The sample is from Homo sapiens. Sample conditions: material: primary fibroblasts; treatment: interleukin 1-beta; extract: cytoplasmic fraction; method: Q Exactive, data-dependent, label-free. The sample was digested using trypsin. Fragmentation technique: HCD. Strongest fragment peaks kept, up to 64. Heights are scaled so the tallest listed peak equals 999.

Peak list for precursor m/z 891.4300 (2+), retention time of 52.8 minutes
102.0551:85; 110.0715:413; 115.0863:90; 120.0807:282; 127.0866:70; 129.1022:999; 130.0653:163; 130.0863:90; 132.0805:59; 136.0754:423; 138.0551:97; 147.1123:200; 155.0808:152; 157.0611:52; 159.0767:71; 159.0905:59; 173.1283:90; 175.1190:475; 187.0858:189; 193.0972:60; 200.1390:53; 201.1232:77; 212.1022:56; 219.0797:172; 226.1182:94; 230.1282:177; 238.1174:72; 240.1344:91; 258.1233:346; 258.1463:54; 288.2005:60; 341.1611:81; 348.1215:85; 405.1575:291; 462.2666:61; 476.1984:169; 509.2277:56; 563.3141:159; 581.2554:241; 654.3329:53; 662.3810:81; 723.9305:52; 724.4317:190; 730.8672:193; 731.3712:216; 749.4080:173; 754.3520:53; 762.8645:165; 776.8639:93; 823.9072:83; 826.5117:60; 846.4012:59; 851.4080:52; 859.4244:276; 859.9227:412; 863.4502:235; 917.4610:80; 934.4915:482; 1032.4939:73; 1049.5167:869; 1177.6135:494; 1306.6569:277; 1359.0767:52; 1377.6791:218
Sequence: AWM(ox)AEKDANSVTSSLR - 0.99
Modifications: oxidation on M3; Monoisotopic mass: 1780.8414 Da; Mass error: +2.3 ppm; Explained intensity: 59%; Bond coverage: 13 of 15; Protein match: eIF5-mimic protein 1 (BZW2, Q9Y6E2); Residues: 193-208; Protein's organism: Homo sapiens
Peaks accounted for:
102.06  Imm-E
159.09  Imm-W
173.13  internal VT-28
175.12  y1
201.12  internal VT
219.08  internal M(ox)A
230.13  a2
240.13  internal EK-18
258.12  b2
258.15  internal EK
288.20  y2
341.16  b3-64
348.12  internal M(ox)AE
405.16  b3
462.27  y4
476.20  b4
563.31  y5
662.38  y6
730.87  y14-64^2
731.37  y14-64^2 M+1
749.41  y7
754.35  y14-17^2
762.86  y14^2
859.42  p-64^2
859.92  p-64^2 M+1
863.45  y8
917.46  y9-17
934.49  y9
1032.49  y10-17
1049.52  y10
1177.61  y11
1306.66  y12
1377.68  y13